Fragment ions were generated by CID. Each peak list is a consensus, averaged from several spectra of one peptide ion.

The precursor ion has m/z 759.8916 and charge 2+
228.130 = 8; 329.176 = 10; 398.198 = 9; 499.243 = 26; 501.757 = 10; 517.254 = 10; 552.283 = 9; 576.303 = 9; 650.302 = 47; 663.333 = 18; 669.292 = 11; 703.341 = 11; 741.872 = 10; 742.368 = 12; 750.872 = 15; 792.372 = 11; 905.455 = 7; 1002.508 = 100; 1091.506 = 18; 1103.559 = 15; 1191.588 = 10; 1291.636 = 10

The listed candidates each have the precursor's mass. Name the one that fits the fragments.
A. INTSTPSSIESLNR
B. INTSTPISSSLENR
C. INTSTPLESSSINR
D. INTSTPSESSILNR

INTSTPLESSSINR, candidate C.

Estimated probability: 99%
Fragment assignments:
1002.51 y9
499.24 b5-H2O
663.33 y6
1103.56 y10
750.87 prec-H2O(2+)
792.37 y7
703.34 y13(2+)
517.25 b5
329.18 b3
1291.64 y12
501.76 y9(2+)
398.20 b4-H2O
576.30 y5
552.28 y10(2+)
228.13 b2
905.46 y8